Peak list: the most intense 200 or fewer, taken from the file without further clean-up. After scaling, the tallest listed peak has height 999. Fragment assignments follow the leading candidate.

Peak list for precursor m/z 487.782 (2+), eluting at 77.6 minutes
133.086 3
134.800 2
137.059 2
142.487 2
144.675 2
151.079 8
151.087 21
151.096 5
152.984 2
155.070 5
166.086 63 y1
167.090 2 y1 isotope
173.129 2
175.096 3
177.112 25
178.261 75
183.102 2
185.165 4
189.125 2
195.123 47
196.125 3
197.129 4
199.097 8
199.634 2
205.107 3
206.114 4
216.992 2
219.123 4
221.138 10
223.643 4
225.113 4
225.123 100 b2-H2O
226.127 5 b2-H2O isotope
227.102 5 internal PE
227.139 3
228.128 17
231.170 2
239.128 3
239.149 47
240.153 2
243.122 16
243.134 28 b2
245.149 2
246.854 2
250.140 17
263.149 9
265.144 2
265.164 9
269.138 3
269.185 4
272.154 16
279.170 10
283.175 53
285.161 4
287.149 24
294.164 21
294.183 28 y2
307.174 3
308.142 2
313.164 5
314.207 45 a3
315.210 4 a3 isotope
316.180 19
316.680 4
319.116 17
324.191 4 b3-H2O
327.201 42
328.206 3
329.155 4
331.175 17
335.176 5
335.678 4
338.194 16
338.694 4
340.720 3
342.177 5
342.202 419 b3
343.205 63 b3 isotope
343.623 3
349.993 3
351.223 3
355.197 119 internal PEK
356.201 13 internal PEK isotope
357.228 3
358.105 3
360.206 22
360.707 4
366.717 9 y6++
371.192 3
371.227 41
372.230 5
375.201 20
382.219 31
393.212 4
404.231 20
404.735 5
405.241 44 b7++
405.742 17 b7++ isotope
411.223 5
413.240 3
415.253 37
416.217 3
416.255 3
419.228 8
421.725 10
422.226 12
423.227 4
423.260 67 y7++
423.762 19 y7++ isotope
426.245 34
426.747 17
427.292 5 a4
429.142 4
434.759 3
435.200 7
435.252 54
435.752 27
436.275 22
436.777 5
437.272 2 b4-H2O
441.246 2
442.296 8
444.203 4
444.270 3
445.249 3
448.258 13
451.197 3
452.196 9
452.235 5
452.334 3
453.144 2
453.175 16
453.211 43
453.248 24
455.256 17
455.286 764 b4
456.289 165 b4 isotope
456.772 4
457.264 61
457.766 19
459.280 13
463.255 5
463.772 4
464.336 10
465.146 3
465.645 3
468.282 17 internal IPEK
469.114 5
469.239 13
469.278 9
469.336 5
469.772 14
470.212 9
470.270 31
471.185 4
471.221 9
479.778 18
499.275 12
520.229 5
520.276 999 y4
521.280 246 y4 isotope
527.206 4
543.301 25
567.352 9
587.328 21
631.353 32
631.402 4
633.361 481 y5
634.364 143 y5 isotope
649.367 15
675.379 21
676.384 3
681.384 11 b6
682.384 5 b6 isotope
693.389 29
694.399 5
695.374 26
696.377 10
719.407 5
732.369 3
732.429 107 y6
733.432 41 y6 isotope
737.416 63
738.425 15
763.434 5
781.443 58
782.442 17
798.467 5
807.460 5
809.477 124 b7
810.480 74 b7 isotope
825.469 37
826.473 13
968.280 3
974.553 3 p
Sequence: [Acetyl]-SLVIPEKF
Conf.: near certain
Modifications: acetylation on the N-terminus
Calculated monoisotopic mass: 973.5484 Da
Matched intensity: 69%
Bond coverage: 6 of 7
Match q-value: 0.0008
Protein: Small ribosomal subunit protein uS13 (RPS18, P62269)
Location: 2-9
Species: Homo sapiens

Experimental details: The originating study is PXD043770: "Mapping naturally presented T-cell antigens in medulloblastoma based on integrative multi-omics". Taxon: Homo sapiens. Sample conditions: material: brain tumor tissue; clinical group: medulloblastoma; extract: HLA class I immunoprecipitation (W6/32). The analysis was done without digesting the sample with a protease. The fragmentation method was CID, and the measurements were made on Orbitrap Fusion Lumos.